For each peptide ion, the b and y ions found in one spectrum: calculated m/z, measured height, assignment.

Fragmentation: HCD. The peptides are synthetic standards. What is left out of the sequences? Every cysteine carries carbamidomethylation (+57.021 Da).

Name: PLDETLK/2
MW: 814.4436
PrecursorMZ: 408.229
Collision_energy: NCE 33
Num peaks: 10
147.113 96 y1
211.144 25 b2
260.197 71 y2
326.171 42 b3
361.245 32 y3
455.214 22 b4
490.287 31 y4
556.261 11 b5
605.314 85 y5
718.398 100 y6

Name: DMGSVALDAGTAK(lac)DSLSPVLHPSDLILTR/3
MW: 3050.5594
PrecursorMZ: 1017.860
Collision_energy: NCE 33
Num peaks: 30
175.119 39 y1
247.075 27 b2
276.167 5 y2
304.096 11 b3
389.251 7 y3
391.128 13 b4
490.197 5 b5
502.335 5 y4
561.234 12 b6
615.419 24 y5
680.901 11 y12^2
724.417 7 y13^2
817.478 7 y7
824.475 12 y15^2
881.989 5 y16^2
914.531 100 y8
982.047 8 y17^2
1017.565 47 y18^2
1051.589 54 y9
1068.089 6 y19^2
1096.600 13 y20^2
1132.118 9 y21^2
1164.674 18 y10
1189.632 19 y22^2
1246.174 7 y23^2
1281.692 13 y24^2
1360.795 64 y12
1447.827 31 y13
1647.943 10 y15
1762.970 12 y16

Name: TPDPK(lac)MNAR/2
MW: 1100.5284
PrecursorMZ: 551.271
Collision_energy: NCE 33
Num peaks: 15
175.119 15 y1
199.108 12 b2
246.156 5 y2
314.135 13 b3
346.181 1 y5^2
360.199 7 y3
394.708 59 y6^2
452.221 5 y7^2
491.239 16 y4
500.748 22 y8^2
611.304 1 b5
691.356 12 y5
788.408 100 y6
903.435 24 y7
1000.488 3 y8

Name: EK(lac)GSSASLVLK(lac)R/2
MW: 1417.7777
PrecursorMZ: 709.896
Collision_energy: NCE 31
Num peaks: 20
175.119 36 y1
330.166 32 b2
375.235 19 y2
387.187 12 b3
416.706 2 b8^2
473.290 1 y8^2
474.219 3 b4
488.319 46 y3
587.388 36 y4
632.289 3 b6
645.375 3 y11^2
700.472 19 y5
787.504 69 y6
858.541 38 y7
931.473 1 b9
945.573 33 y8
1032.605 20 y9
1044.557 1 b10
1089.626 100 y10
1289.742 1 y11